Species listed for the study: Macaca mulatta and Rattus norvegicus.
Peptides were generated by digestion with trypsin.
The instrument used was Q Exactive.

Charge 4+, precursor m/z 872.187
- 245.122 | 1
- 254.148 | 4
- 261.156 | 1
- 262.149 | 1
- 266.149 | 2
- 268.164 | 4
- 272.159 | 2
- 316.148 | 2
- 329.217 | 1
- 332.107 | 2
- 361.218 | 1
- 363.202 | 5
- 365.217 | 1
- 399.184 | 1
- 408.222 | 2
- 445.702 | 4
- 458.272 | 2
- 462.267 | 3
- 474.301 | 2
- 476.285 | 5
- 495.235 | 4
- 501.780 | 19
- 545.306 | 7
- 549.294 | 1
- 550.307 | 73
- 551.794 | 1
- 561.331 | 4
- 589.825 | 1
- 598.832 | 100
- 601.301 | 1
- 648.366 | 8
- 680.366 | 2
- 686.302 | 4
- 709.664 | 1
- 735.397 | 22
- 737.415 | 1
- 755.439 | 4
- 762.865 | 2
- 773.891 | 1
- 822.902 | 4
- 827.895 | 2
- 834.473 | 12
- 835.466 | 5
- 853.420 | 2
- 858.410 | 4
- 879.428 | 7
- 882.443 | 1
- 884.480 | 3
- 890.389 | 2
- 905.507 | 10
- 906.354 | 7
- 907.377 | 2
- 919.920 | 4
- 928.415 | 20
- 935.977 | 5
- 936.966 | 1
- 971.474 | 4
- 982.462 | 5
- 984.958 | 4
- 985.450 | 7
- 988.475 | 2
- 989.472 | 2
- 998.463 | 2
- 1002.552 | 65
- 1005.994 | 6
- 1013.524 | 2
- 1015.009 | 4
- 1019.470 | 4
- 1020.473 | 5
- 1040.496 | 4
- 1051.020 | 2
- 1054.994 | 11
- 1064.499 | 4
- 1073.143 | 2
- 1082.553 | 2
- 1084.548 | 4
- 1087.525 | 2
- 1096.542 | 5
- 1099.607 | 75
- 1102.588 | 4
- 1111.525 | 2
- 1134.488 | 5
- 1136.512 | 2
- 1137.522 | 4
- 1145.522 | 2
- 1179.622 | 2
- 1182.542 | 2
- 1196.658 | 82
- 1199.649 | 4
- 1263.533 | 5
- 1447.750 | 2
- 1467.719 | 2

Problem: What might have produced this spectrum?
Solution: ISKFS[Phospho]PIEEAKDVESDLASYPPPAVSSSLVSR
Confidence in the match: 0.99
Next best: none

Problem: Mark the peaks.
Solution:
245.122,y2-NH3
254.148,internal LAS-H2O
262.149,y2
266.149,internal PPA
268.164,internal PAV
272.159,internal LAS
316.148,internal VES
329.217,b3
332.107,internal ESD
361.218,y3
363.202,internal SKF
365.217,internal PPAV
458.272,b4-H2O
462.267,internal PPPAV
474.301,y4
476.285,b4
501.780,y10(2+)
545.306,b5-H3PO4
550.307,y11(2+)
561.331,y5
589.825,y12-H2O(2+)
598.832,y12(2+)
648.366,y6
680.366,y13(2+)
709.664,b19(3+)
735.397,y7
755.439,b7-H3PO4
762.865,b13(2+)
834.473,y8
853.420,b7
879.428,b16-H3PO4(2+)
884.480,b8-H3PO4
905.507,y9
928.415,b16(2+)
935.977,b17-H3PO4(2+)
982.462,b8
984.958,b17(2+)
985.450,b17(2+)+i
1002.552,y10
1013.524,b9-H3PO4
1015.009,b19-H3PO4(2+)
1020.473,b18(2+)
1054.994,b19-H2O(2+)
1096.542,b20-H3PO4(2+)
1099.607,y11
1136.512,b20-H2O(2+)
1145.522,b20(2+)
1179.622,y12-NH3
1182.542,b10
1196.658,y12

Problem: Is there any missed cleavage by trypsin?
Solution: Count: 2. Location: after K3 and K11.